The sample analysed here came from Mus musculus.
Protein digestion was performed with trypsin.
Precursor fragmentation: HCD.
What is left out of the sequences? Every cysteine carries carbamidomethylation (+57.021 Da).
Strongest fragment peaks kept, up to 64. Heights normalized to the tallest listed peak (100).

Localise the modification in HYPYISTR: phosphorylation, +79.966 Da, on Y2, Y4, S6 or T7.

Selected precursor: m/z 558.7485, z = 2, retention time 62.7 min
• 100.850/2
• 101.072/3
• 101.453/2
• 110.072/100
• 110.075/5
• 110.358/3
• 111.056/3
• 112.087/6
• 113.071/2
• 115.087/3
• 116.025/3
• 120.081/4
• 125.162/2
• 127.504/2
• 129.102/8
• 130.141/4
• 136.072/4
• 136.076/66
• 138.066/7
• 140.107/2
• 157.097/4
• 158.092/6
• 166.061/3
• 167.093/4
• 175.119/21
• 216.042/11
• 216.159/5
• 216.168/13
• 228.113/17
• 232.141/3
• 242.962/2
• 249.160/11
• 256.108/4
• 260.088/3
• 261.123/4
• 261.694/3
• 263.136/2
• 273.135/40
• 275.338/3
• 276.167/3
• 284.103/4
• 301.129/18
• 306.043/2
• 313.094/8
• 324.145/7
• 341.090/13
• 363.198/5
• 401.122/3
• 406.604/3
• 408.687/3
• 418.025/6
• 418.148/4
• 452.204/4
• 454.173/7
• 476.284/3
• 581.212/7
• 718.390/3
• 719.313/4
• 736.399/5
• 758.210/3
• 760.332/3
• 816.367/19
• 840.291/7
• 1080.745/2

The modification is located at Y4, i.e. HYPY[Phospho]ISTR. For b2 at 301.129, y5 at 719.313 and y6 at 816.367, Y4 gives a match and placement on Y2 gives none. It is Y4, and not S6, that fits y3 at 363.198 and y4 at 476.284. Looking at y2 at 276.167, y3 at 363.198 and y4 at 476.284, the match is with Y4, not with T7.

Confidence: high, 99%
Ion assignments: 110.072: immonium H | 136.076: immonium Y | 273.135: a2 | 175.119: y1 | 816.367: y6 | 301.129: b2 | 341.090: int. PY[Phospho] | 216.042: immonium Y(ph) | 313.094: int. PY[Phospho]-CO | 454.173: int. PY[Phospho]I | 112.087: immonium R-NH3 | 158.092: y1-NH3 | 363.198: y3 | 261.123: int. YP | 719.313: y5 | 408.687: y6 2+ | 476.284: y4 | 276.167: y2